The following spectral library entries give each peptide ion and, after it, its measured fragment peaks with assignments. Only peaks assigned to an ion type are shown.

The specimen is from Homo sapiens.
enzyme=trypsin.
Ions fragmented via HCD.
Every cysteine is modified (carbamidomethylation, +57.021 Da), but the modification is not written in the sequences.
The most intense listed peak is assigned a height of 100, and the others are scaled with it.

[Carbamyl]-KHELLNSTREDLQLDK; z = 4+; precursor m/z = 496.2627
mz:659.833 ab:100 <y11++>
mz:602.812 ab:50 <y10++>
mz:147.113 ab:27 <y1+>
mz:551.293 ab:21 <b4+>
mz:716.376 ab:19 <y12++>
mz:375.225 ab:17 <y3+>
mz:492.010 ab:17 <prec-NH3++++>
mz:559.297 ab:15 <y9++>
mz:262.141 ab:15 <y2+>
mz:651.318 ab:14 <y11-NH3++>
mz:492.257 ab:13 <prec-NH3++++ isotope>
mz:276.151 ab:11 <b4++>
mz:438.209 ab:11 <b3+>
mz:486.255 ab:11 <y4-NH3+>
mz:740.878 ab:10 <b12++ isotope>
mz:332.694 ab:9 <b5++>
mz:740.379 ab:8 <b12++>
mz:616.368 ab:8 <y5+>
mz:456.232 ab:8 <b11+++>
mz:675.326 ab:8 <b11-NH3++>
mz:534.270 ab:7 <b4-NH3+>
mz:804.408 ab:7 <b13++>
mz:731.870 ab:6 <b12-NH3++>
mz:381.202 ab:6 <b6-NH3++>
mz:201.123 ab:6 <DL-CO internal>
mz:683.842 ab:6 <b11++>
mz:229.118 ab:5 <DL internal>
mz:664.380 ab:5 <b5+>
mz:421.183 ab:5 <b3-NH3+>
Conf.: confident, 99%